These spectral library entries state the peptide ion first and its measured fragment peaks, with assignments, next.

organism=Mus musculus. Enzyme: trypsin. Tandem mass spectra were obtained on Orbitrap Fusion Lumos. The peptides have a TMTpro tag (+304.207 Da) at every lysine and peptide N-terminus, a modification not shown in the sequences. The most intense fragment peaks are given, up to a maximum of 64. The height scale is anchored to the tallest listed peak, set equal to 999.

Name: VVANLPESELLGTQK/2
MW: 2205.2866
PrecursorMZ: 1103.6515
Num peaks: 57
110.07 184
111.67 48
112.08 67
115.58 48
138.05 64
138.93 57
143.99 69
146.87 59
148.36 66
153.70 59
155.64 56
156.08 203
161.70 74
162.37 65
170.93 66
175.11 144
230.17 145
235.12 235
251.95 82
253.13 374
275.18 89
288.19 146
301.14 74
305.21 354 intact tag
327.08 70
358.34 76
376.29 304 a1
404.28 901 b1
451.32 541 y1
503.35 467 b2
574.39 407 b3
579.38 212 y2
669.35 89 int(PESELL)
680.42 167 y3
688.43 999 b4
695.03 85
737.44 611 y4
751.35 82
773.52 206 a5
801.51 887 b5
809.91 154
810.41 368
832.52 98 y5-H2O
836.42 126
845.92 142
850.53 256 y5
944.02 91
959.98 122
963.62 177 y6
1095.13 208 parent-NH3(2+)
1243.68 121 b9
1333.64 208
1356.77 218 b10
1403.68 125
1405.78 682 y10
1517.77 205
1600.80 220
Conf.: 99%

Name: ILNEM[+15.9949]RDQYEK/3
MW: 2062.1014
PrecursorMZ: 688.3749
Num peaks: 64
136.08 25 immonium Y
156.08 32
175.16 25
230.17 161
233.18 42
244.09 25
305.21 104 intact tag
388.29 25
390.30 74 a1
418.30 225 b1
451.32 125 y1
531.38 95 b2
580.36 121 y2
617.43 26 a3
638.36 25
645.43 90 b3
667.04 307 parent-CH4SO(3+)
734.40 22
743.43 59 y3
746.48 46 a4
774.47 122 b4
783.91 32
791.41 22
836.45 25
854.46 35 y4-NH3
871.48 31 y4
917.97 21
919.49 29
934.49 21
959.60 44
971.51 27
986.51 36 y5
1068.53 30
1122.57 22
1128.64 22 b7-CH4SO
1142.62 29 y6
1225.65 80 y7-CH4SO
1375.74 78
1407.67 29
1409.69 25
1424.70 27
1567.81 77
1582.82 58
1612.82 38
1614.81 23
1660.83 22
1667.84 57
1671.83 22
1676.83 34
1684.86 216
1712.86 40
1717.87 24
1748.87 29
1770.95 80
1821.95 50
1838.98 216
1842.99 841
1869.98 42
1886.00 37
1901.97 23
1906.99 178
1914.08 78
2000.12 999
2048.11 29
Conf.: 99%

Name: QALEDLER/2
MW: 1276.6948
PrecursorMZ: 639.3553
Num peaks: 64
110.07 20
112.09 29 immonium R-NH3
115.09 16
116.07 38
158.09 65 y1-NH3
172.07 14
173.15 14
175.12 651 y1
185.13 14 int(AL)
201.12 24 int(DL-CO)
215.14 18 int(LE-CO)
226.12 17
229.12 15 int(DL)
230.17 100
232.18 23
243.13 57 int(LE)
245.08 32 int(ED)
269.12 65
287.13 86 y2-NH3
304.16 53 y2
305.21 62 intact tag
306.03 20
321.21 68
322.24 14
358.16 54 int(LED)
373.72 17
382.21 40
400.22 51 y3-NH3
405.28 45 a1
417.25 978 y3
427.23 20
429.20 43 int(ALED)
433.27 268 b1
451.32 14
476.31 27 a2
504.31 253 b2
515.25 58 y4-NH3
532.27 233 y4
542.28 17
589.40 27 a3
603.19 14
617.39 206 b3
630.35 21 parent-H2O(2+)
661.32 49 y5
718.44 19 a4
746.44 142 b4
774.40 77 y6
845.44 167 y7
861.46 667 b5
946.56 14 a6
973.49 48
974.54 93 b6
1030.51 33
1045.53 45
1048.54 130
1057.53 15
1075.59 17
1099.54 110
1103.57 167
1116.56 489
1117.56 999
1144.56 26
1235.68 17
1260.68 46
Conf.: 99%

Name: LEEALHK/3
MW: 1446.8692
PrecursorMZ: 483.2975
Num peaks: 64
110.07 681 immonium H
156.08 36
166.06 21
175.12 50
209.14 17
210.09 134
230.17 87
233.18 27
237.13 22
238.08 65
241.08 18 int(EE-H2O)
251.15 29 int(LH)
259.09 17 int(EE)
294.19 23
305.21 152 intact tag
323.22 76
330.13 18 int(EEA)
388.29 109
390.30 47 a1
418.30 177 b1
431.25 25
432.31 24
450.32 33
451.32 827 y1
461.30 21
519.35 22 a2
542.37 22
547.34 250 b2
550.39 59
570.37 78 y2-H2O
588.38 999 y2
660.42 18
662.33 25
675.38 21
676.38 549 b3
687.45 45
701.46 103 y3
719.42 89 a4
746.42 21
747.42 700 b4
758.41 23
772.50 52 y4
808.42 79
810.45 22
829.45 24
832.51 57 a5
860.50 263 b5
883.53 29 y5-H2O
901.54 19 y5
907.48 22
978.55 17
997.56 27 b6
1006.55 17
1015.57 35
1030.58 35 y6
1125.60 19
1127.60 28
1133.62 25
1135.63 35
1137.63 40
1143.67 17
1218.71 19
1269.71 16
1286.74 29
Conf.: 99%